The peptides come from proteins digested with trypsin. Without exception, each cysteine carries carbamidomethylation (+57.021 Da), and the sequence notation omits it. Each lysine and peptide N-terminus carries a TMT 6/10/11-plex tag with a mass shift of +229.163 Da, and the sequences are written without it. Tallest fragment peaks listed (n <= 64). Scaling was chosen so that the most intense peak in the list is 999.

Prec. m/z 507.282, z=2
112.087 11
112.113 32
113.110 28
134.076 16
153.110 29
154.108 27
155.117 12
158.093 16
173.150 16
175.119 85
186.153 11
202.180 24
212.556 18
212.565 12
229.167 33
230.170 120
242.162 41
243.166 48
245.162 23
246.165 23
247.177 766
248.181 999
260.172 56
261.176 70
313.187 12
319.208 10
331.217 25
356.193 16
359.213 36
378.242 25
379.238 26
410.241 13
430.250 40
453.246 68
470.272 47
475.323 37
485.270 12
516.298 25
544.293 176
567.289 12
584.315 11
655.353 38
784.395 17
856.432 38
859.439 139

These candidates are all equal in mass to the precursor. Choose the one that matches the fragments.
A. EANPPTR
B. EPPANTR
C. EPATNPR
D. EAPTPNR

It is A, EANPPTR. Matched b and y ions stand at 7 for A, 3 for B, 3 for C and 5 for D.

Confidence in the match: 99%
Ions assigned: y1 = 175.119 | y4 = 470.272 | y5 = 584.315 | y6 = 655.353 | b1 = 359.213 | b2 = 430.250 | b3 = 544.293 | y1-NH3 = 158.093 | y3-NH3 = 356.193 | y4-NH3 = 453.246 | y5-NH3 = 567.289 | a1 = 331.217 | a3 = 516.298 | Imm-R-NH3 = 112.087 | intact tag = 230.170